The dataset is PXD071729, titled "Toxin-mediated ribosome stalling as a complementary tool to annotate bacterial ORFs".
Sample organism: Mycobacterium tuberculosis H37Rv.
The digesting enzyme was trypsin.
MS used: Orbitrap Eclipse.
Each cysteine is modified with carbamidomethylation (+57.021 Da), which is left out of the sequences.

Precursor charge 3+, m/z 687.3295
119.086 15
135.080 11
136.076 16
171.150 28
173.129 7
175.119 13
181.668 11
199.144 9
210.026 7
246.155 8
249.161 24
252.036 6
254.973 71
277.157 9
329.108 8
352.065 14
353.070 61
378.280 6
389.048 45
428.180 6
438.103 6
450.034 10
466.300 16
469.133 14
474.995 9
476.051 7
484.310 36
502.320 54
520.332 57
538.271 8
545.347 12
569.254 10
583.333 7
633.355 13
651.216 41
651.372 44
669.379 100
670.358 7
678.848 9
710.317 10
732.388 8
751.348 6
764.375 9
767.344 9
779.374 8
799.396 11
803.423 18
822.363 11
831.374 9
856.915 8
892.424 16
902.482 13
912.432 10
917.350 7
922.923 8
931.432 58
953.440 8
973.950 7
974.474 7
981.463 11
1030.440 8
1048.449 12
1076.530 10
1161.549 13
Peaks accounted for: [(136.076, "imm. Y"), (175.119, "y1"), (249.161, "a2"), (277.157, "b2"), (569.254, "y4"), (799.396, "y14++"), (856.915, "y15++"), (892.424, "y16++"), (912.432, "y7"), (973.950, "y17++")]
Ranked matches:
* LYADAGLDNSKETIAYCR: 90%
Modified residues: only the fixed ones
Error: -0.7 ppm
From protein: Putative thiosulfate sulfurtransferase (cysA1, P9WHF9)
Protein positions: 217-234